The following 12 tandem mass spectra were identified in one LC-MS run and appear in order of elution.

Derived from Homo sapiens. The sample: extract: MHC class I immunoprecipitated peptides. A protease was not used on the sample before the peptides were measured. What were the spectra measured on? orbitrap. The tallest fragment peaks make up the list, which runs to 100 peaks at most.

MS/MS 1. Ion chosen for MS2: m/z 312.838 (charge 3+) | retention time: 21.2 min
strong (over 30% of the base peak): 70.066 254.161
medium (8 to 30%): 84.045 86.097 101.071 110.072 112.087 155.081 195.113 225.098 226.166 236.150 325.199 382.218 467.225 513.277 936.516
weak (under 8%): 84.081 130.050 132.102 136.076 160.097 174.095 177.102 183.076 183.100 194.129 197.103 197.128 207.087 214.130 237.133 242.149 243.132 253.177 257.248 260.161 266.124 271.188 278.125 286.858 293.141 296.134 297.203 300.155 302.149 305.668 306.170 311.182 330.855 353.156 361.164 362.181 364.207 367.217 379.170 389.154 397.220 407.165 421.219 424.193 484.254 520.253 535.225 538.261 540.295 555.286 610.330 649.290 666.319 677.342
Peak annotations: immonium P = 70.066, immonium Q-17 = 84.045, immonium L/I = 86.097, immonium Q = 101.071, immonium H = 110.072, immonium R-17 = 112.087, y1 = 132.102, b3-17^2 = 183.100, internal-SH-28 = 197.103, internal-SH-18 = 207.087, internal-SH = 225.098, a2 = 226.166, b2-18 = 236.150, b2-17 = 237.133, y2-18 = 242.149, y2-17 = 243.132, b2 = 254.161, y2 = 260.161, internal-HQ = 266.124, internal-ASH-18 = 278.125, internal-ASH = 296.134, internal-SHQ = 353.156, b3-18 = 364.207, b3 = 382.218, y3 = 397.220, internal-QASH = 424.193, y4-17 = 467.225, y4 = 484.254, y5-17 = 538.261, b5 = 540.295, y5 = 555.286, y6-17 = 666.319, b6 = 677.342
Proposed peptide: RPQASHQL
Confidence in the match: near certain
Formula: C39H65N15O12; Backbone bonds with an ion: 6 of 7; Residues whose order the peaks leave open: R1-P2
Likely also present: RPAPGRPPS (3+), giving y3 = 300.155, b3 = 325.199, y5 = 513.277, y6 = 610.330

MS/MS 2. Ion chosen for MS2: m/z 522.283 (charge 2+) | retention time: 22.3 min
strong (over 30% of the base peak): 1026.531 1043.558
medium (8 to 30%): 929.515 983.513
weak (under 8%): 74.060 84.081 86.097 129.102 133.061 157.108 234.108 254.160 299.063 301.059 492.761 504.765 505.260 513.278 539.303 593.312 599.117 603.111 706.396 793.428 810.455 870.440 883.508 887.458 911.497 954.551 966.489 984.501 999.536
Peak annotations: immonium T = 74.060, immonium L/I = 86.097, y1 = 133.061, y2 = 234.108, b2 = 254.160, y5 = 505.260, precursor-18^2 = 513.278, b4 = 539.303, b5-17 = 593.312, b6-17 = 706.396, b7-17 = 793.428, b7 = 810.455, a8 = 883.508, y8 = 887.458, b8 = 911.497, precursor = 1043.558
Proposed peptide: RPREALSTN
Confidence in the match: very likely
Formula: C42H74N16O15; Backbone bonds with an ion: 5 of 8; Residues whose order the peaks leave open: R3-E4, A5-S7

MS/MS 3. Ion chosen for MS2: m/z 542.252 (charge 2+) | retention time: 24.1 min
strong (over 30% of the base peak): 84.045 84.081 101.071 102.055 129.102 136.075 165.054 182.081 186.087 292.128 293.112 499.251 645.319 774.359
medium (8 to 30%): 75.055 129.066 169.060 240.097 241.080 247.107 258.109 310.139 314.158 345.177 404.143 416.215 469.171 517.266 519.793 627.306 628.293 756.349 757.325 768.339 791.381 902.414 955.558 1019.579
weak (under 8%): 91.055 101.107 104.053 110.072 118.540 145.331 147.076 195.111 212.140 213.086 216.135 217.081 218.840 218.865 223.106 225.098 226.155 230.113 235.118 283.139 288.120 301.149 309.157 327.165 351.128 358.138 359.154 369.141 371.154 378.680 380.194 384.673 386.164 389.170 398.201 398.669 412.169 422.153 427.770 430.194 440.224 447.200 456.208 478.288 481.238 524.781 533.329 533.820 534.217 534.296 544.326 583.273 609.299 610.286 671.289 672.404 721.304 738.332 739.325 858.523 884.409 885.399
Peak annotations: immonium E-18 = 84.045, immonium K-17 = 84.081, immonium Q = 101.071, a1 = 101.107, immonium E = 102.055, immonium Y = 136.075, y1 = 182.081, b2 = 216.135, internal-SE = 217.081, internal-TQ = 230.113, internal-QE-18 = 240.097, internal-QE = 258.109, internal-ATQ-18 = 283.139, internal-SEA = 288.120, y2-18 = 292.128, y2-17 = 293.112, internal-ATQ = 301.149, y2 = 310.139, b6-18^2 = 314.158, b3-18 = 327.165, b3 = 345.177, internal-TQE = 359.154, b7-18^2 = 378.680, internal-QEQ = 386.164, b4-18 = 398.201, b4 = 416.215, y3-17 = 422.153, internal-EATQ = 430.194, b5-18 = 499.251, b5 = 517.266, b6-18 = 627.306, b6-17 = 628.293, b6 = 645.319, y6-18 = 721.304, y6 = 739.325, b7-18 = 756.349, b7-17 = 757.325, b7 = 774.359, b8-18 = 884.409, b8-17 = 885.399, b8 = 902.414
Proposed peptide: KSEATQEQY
Confidence in the match: near certain
Formula: C45H70N12O19; Backbone bonds with an ion: 7 of 8; Residues whose order the peaks leave open: K1-S2

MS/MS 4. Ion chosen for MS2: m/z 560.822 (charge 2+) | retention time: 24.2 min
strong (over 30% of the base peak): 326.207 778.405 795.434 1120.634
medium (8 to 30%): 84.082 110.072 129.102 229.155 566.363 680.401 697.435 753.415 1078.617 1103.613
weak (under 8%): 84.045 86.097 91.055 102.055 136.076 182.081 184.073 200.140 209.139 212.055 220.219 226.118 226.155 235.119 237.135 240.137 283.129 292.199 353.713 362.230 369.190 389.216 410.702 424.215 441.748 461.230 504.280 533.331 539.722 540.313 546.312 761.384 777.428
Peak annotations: immonium L/I = 86.097, y2 = 229.155, b2-17 = 237.135, y3 = 326.207, b6-18^2 = 389.216, b4 = 566.363, b5 = 680.401, b6-18 = 777.428, b6-17 = 778.405, b6 = 795.434, precursor = 1120.634
Proposed peptide: RPRRNDPPL
Confidence in the match: very likely
Formula: C47H81N19O13; Backbone bonds with an ion: 4 of 8; Residues whose order the peaks leave open: R1-R4, P8-L9

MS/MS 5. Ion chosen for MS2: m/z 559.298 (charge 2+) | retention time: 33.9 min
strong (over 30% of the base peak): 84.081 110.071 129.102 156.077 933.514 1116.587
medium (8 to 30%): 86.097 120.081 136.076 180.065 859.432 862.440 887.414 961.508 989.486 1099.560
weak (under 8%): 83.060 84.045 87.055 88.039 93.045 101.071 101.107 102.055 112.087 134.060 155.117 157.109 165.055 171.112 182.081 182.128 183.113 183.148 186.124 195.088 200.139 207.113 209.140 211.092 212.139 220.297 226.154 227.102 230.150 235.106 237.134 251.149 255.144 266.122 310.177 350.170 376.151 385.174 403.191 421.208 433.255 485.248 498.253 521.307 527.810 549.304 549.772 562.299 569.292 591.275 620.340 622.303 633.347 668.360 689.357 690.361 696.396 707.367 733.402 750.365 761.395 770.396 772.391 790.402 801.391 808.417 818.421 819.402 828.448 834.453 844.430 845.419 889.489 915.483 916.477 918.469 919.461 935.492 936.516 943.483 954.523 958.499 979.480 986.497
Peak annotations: immonium K-17 = 84.081, a1 = 101.107, immonium Y = 136.076, y1 = 182.081, b2-18 = 182.128, b2-17 = 183.113, b2 = 200.139, y2 = 310.177, y4 = 498.253, a5 = 521.307, b5 = 549.304, y5 = 569.292, b6 = 620.340, y6 = 668.360, b7-18 = 689.357, b7 = 707.367, b8-18 = 790.402, b8 = 808.417, y8 = 918.469, b9 = 936.516, y9 = 989.486
Proposed peptide: KASYVASTKY
Confidence in the match: very likely
Formula: C51H80N12O16; Backbone bonds with an ion: 8 of 9; Residues whose order the peaks leave open: S3-Y4

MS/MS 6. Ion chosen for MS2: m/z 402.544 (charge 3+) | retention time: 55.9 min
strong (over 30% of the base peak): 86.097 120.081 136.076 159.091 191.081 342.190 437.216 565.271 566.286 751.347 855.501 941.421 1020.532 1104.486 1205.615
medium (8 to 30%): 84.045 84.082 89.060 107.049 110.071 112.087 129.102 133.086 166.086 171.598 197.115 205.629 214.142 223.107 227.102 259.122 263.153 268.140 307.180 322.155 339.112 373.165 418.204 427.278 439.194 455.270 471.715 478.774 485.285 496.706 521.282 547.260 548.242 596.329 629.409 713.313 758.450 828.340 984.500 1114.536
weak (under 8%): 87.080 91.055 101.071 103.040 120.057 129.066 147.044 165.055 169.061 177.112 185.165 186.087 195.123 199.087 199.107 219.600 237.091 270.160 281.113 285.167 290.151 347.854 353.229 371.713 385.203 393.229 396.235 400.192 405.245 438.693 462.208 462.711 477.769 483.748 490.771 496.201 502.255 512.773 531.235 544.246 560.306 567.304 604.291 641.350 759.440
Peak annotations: immonium Q-17 = 84.045, immonium L/I = 86.097, immonium Q = 101.071, immonium R-17 = 112.087, immonium F = 120.081, immonium W = 159.091, y1 = 166.086, b2-17 = 169.061, b3^2 = 171.598, b2 = 186.087, y2 = 281.113, b3 = 342.190, b6^2 = 385.203, internal-QRD = 400.192, a4 = 427.278, y3 = 437.216, b4 = 455.270, y7-17^2 = 502.255, y4-18 = 547.260, y4-17 = 548.242, y4 = 565.271, y8-17^2 = 566.286, b5 = 641.350, y5 = 751.347, y7 = 1020.532, precursor = 1205.615
Proposed peptide: GQRIWQRDF
Confidence in the match: near certain
Formula: C54H80N18O14; Backbone bonds with an ion: 7 of 8; Residues whose order the peaks leave open: G1-Q2

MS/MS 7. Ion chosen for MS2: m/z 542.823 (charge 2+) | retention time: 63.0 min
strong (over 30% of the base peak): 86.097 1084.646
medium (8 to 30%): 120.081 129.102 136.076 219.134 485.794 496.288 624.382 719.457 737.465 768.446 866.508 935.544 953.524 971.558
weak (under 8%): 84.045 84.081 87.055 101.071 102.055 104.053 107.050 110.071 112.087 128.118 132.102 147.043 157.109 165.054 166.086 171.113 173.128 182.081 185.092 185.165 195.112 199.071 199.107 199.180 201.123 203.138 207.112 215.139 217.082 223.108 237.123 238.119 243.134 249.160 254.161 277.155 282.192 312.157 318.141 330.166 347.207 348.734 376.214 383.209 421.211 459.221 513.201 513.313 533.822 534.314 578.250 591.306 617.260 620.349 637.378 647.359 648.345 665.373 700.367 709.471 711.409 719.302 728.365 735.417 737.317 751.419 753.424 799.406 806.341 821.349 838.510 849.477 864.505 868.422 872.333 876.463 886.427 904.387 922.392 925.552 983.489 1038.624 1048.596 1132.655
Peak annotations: immonium E-18 = 84.045, immonium K-17 = 84.081, immonium L/I = 86.097, immonium E = 102.055, immonium R-17 = 112.087, y1 = 132.102, y2-18 = 201.123, y2 = 219.134, b2 = 254.161, y3-18 = 330.166, b4 = 496.288, b5 = 624.382, a6 = 709.471, b6-18 = 719.457, b6 = 737.465, a7 = 838.510, b7-17 = 849.477, b7 = 866.508
Proposed peptide: RPEIKLESL
Confidence in the match: near certain
Formula: C48H85N13O15; Backbone bonds with an ion: 6 of 8; Residues whose order the peaks leave open: R1-P2, E3-I4

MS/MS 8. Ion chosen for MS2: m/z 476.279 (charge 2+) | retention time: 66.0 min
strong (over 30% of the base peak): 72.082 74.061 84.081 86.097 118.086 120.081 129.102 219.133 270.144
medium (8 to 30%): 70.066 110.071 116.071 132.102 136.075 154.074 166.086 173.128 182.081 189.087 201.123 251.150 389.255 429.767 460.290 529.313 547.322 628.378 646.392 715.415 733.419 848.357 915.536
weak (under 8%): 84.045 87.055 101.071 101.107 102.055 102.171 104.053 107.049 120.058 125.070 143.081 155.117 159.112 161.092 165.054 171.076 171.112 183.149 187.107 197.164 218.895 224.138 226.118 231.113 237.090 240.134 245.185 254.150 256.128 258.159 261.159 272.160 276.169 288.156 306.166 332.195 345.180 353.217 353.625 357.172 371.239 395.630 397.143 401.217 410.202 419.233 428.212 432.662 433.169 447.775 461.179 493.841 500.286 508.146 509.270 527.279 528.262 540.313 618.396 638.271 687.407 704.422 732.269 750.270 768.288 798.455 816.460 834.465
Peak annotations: immonium V = 72.082, immonium T = 74.061, immonium K-17 = 84.081, immonium L/I = 86.097, a1 = 101.107, y1 = 118.086, immonium F = 120.081, internal-SV-28 = 159.112, internal-ST-28 = 161.092, internal-ST-18 = 171.076, internal-SV = 187.107, internal-ST = 189.087, y2-18 = 201.123, y2 = 219.133, internal-LAS-18 = 254.150, b2-18 = 258.159, internal-FL = 261.159, internal-LAS = 272.160, b2 = 276.169, y3-18 = 288.156, y3 = 306.166, internal-FLA = 332.195, b3-18 = 371.239, b3 = 389.255, b4 = 460.290, b5-18 = 529.313, b5 = 547.322, a6 = 618.396, b6-18 = 628.378, b6 = 646.392, b7-18 = 715.415, b7 = 733.419, b8-18 = 816.460, b8 = 834.465
Proposed peptide: KFLASVSTV
Confidence in the match: near certain
Formula: C44H74N10O13; Backbone bonds with an ion: 7 of 8; Residues whose order the peaks leave open: K1-F2

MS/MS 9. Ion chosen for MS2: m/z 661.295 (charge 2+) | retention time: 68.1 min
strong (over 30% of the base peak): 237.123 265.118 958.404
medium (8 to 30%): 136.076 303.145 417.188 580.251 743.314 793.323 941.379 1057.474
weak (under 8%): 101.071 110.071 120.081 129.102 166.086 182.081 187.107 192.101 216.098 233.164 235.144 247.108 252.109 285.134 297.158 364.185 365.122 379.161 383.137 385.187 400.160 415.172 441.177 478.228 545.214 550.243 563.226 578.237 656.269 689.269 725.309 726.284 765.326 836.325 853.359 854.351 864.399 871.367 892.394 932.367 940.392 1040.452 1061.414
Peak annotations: immonium Q = 101.071, immonium H = 110.071, immonium F = 120.081, immonium Y = 136.076, y1 = 166.086, internal-VS = 187.107, internal-SQ = 216.098, a2 = 237.123, b2-18 = 247.108, internal-NH = 252.109, b2 = 265.118, y2-18 = 285.134, y2 = 303.145, b3 = 364.185, internal-SQY = 379.161, y3-17 = 400.160, internal-YNH = 415.172, y3 = 417.188, internal-YYN = 441.177, internal-YVSQ = 478.228, y4-17 = 563.226, internal-YYNH = 578.237, y4 = 580.251, b6-17 = 725.309, y5-17 = 726.284, y5 = 743.314, y6-17 = 854.351, y6 = 871.367, y7-18 = 940.392, y7-17 = 941.379, y7 = 958.404, y8-17 = 1040.452, y8 = 1057.474
Proposed peptide: TYVSQYYNHF
Confidence in the match: near certain
Formula: C63H80N14O18; Backbone bonds with an ion: 8 of 9; Residues whose order the peaks leave open: T1-Y2

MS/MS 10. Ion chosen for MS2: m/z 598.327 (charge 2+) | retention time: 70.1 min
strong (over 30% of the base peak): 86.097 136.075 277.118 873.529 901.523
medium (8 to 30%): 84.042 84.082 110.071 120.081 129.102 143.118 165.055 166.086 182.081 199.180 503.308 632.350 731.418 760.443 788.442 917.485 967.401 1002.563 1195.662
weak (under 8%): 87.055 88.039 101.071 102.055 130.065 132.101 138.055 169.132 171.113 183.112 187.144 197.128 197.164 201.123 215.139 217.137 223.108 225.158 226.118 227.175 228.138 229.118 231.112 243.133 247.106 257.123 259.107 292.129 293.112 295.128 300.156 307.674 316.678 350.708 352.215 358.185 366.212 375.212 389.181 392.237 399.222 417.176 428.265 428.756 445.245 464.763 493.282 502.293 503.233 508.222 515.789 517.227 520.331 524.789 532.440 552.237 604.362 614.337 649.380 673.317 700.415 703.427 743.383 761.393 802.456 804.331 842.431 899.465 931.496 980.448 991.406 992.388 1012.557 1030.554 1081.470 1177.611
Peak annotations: immonium K-17 = 84.082, immonium L/I = 86.097, immonium E = 102.055, immonium F = 120.081, y1 = 166.086, y2-18 = 277.118, y2 = 295.128, internal-GIE = 300.156, b5-18^2 = 307.674, b5^2 = 316.678, b3-17 = 358.185, b6^2 = 366.212, b3 = 375.212, internal-EVGI = 399.222, b4 = 503.308, b9^2 = 515.789, b5-18 = 614.337, b5 = 632.350, a6 = 703.427, b6 = 731.418, a7 = 760.443, b7 = 788.442, a8 = 873.529, b8 = 901.523, b9-18 = 1012.557
Proposed peptide: RAFKEVGIEF
Confidence in the match: near certain
Formula: C56H86N14O15; Backbone bonds with an ion: 7 of 9; Residues whose order the peaks leave open: R1-F3

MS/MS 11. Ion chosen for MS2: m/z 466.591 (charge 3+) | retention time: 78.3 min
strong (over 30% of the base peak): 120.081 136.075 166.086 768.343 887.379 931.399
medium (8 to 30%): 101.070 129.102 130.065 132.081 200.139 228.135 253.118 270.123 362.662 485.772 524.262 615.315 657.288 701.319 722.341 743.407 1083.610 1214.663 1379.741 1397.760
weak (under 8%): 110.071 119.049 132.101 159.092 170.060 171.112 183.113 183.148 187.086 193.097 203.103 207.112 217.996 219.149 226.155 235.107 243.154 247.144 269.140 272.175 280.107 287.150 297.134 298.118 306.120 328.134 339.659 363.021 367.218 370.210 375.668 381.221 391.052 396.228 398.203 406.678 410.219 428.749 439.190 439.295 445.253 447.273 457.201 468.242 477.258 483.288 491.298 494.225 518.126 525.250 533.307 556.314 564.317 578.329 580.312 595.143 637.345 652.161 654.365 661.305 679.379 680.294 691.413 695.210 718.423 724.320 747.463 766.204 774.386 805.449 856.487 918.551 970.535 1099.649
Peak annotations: a1 = 101.070, immonium F = 120.081, immonium Y = 136.075, immonium W = 159.092, y1 = 166.086, internal-KA = 200.139, internal-IN = 228.135, y2-18 = 235.107, y2 = 253.118, a2 = 287.150, b2-18 = 297.134, b2-17 = 298.118, b3-18 = 410.219, y7^2 = 428.749, b7-18^2 = 447.273, y8-17^2 = 477.258, y8^2 = 485.772, internal-KKAY = 491.298, b4-18 = 524.262, b4-17 = 525.250, y9-18^2 = 533.307, b9-18^2 = 564.317, y5 = 615.315, b5-18 = 637.345, y6 = 743.407, y7 = 856.487, y8 = 970.535, y9 = 1083.610, b10-18 = 1214.663, precursor = 1397.760
Proposed peptide: QWINLKKAYSF
Confidence in the match: near certain
Formula: C68H100N16O16; Backbone bonds with an ion: 7 of 10; Residues whose order the peaks leave open: Q1-W2, K7-Y9

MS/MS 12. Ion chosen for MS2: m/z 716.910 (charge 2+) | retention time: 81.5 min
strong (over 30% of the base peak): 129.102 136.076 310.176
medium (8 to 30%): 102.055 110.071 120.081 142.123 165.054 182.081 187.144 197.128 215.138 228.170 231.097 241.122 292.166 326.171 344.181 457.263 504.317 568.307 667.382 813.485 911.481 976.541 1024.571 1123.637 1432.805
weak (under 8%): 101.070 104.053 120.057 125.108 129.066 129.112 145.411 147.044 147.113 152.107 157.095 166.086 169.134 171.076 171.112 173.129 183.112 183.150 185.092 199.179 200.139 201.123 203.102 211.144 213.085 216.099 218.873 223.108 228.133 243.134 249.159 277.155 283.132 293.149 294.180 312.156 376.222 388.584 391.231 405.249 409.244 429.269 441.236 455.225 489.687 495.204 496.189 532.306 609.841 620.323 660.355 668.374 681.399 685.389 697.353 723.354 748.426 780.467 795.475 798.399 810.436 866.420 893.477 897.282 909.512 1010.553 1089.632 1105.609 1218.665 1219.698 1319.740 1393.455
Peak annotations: immonium E = 102.055, immonium Y = 136.076, y1 = 182.081, a2 = 187.144, b2-18 = 197.128, internal-TE-28 = 203.102, internal-TE-18 = 213.085, b2 = 215.138, internal-VK = 228.170, internal-TE = 231.097, internal-EI = 243.134, internal-IY-28 = 249.159, internal-IY = 277.155, y2-18 = 292.166, y2-17 = 293.149, y2 = 310.176, b3-18 = 326.171, b3 = 344.181, internal-YIV = 376.222, y3-18 = 391.231, internal-IYK = 405.249, y3 = 409.244, a4 = 429.269, internal-YKY = 455.225, b4 = 457.263, y4-18 = 504.317, internal-IYKY = 568.307, y9^2 = 609.841, b5 = 620.323, y10^2 = 660.355, y5-17 = 668.374, y5 = 685.389, b6 = 748.426, y6 = 813.485, b7-18 = 893.477, b7 = 911.481, y7 = 976.541, b8 = 1024.571, y8 = 1089.632, b9 = 1123.637, y9 = 1218.665, y10 = 1319.740, precursor = 1432.805
Proposed peptide: LTEIYKYIVKY
Confidence in the match: near certain
Formula: C71H109N13O18; Backbone bonds with an ion: 10 of 10; Residues whose order the peaks leave open: none